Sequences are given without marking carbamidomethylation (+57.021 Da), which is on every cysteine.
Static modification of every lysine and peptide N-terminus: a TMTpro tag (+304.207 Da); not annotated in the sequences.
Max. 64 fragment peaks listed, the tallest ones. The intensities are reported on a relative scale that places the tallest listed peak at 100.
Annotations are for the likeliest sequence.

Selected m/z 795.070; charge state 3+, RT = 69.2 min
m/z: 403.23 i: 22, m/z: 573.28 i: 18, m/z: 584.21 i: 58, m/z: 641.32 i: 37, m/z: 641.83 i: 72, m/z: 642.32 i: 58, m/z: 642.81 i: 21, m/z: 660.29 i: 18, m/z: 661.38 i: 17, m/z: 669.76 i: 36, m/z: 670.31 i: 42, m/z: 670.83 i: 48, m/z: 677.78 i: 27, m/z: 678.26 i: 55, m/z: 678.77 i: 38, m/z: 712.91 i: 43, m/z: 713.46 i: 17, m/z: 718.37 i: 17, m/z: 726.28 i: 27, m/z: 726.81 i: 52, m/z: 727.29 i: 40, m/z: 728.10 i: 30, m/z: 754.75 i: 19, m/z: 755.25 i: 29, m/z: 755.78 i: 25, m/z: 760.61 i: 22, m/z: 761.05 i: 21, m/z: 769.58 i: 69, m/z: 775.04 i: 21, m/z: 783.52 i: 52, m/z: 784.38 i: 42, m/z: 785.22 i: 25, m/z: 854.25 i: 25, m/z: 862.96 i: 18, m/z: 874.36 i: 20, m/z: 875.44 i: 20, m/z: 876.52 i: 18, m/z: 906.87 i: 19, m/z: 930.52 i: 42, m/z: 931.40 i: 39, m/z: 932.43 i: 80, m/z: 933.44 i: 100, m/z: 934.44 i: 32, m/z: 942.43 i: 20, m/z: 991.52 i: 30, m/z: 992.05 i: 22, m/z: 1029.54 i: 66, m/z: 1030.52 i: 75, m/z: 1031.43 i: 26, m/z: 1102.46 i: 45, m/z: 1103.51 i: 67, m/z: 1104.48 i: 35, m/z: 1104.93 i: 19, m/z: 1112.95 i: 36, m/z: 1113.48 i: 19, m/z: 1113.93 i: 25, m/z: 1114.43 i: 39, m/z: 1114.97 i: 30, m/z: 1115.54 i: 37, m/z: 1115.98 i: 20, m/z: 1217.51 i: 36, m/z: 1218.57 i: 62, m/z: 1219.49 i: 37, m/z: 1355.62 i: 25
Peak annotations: 403.23 y5; 573.28 y7 +AV; 660.29 y8 +S; 875.44 y10 +SQ; 932.43 y11 +G; 1102.46 y13 +GL; 1217.51 y14 +D; 678.26 y15++ +H; 727.29 y16++ +V; 783.52 b4; 930.52 b5 +F; 1029.54 b6 +V; 641.32 b8++ +HD; 726.28 b10++ +GL; 755.25 b11++ +G; 1104.93 b20++
Leading candidate: TTFEFVHDGLGSQSAVGGGGR (almost certain, 99%)
Elemental formula: C97[13C]7H160N28[15N]2O34 | Monoisotopic mass: 2382.1889 Da | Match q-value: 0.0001 | Protein match: Histidine--tRNA ligase (hisS, A0A291Q3K6) | Position in protein: 265-285 | Protein's organism: Streptomyces formicae | Precursor neutral mass: 2382.188 Da

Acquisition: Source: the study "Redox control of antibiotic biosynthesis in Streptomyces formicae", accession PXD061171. Organism: Streptomyces formicae. Recorded for this sample: material: whole-cell biomass; medium: SFM agar; time: 5 days growth. Cleavage enzyme: trypsin. MS2 spectra: CID, acquired on Orbitrap Eclipse. Expect fragment mass errors of up to 0.5 m/z.